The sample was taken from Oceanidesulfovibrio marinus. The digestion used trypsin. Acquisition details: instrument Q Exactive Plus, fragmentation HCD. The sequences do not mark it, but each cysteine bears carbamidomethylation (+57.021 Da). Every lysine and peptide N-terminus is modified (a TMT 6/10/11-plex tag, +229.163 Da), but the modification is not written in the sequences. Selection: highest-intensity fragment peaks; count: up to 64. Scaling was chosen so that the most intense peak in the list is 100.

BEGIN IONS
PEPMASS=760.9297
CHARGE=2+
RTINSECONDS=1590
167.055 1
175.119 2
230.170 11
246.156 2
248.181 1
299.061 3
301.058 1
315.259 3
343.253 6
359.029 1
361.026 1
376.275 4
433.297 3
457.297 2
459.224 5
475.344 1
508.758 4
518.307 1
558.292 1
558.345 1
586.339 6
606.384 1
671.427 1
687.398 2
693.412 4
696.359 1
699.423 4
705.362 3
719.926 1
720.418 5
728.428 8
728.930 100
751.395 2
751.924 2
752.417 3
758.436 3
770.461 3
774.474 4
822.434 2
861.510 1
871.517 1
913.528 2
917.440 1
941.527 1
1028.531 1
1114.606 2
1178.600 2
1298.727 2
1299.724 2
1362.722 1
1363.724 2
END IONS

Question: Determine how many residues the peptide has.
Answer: Length: 10 residues.

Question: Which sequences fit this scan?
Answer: INEIAGNM[Oxidation]GK (99%)

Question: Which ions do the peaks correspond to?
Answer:
230.17 → tag ion
315.26 → a1
343.25 → b1
376.28 → y1
433.30 → y2
457.30 → b2
558.35 → a3
586.34 → b3
671.43 → a4
687.40 → y5-CH4SO
699.42 → b4
728.93 → precursor-CH4SO(2+)
751.40 → y5
751.92 → precursor-H2O(2+)
752.42 → precursor-NH3(2+)
758.44 → y6-CH4SO
770.46 → b5
822.43 → y6
871.52 → y7-CH4SO
913.53 → a7
941.53 → b7
1114.61 → y9-CH4SO
1178.60 → y9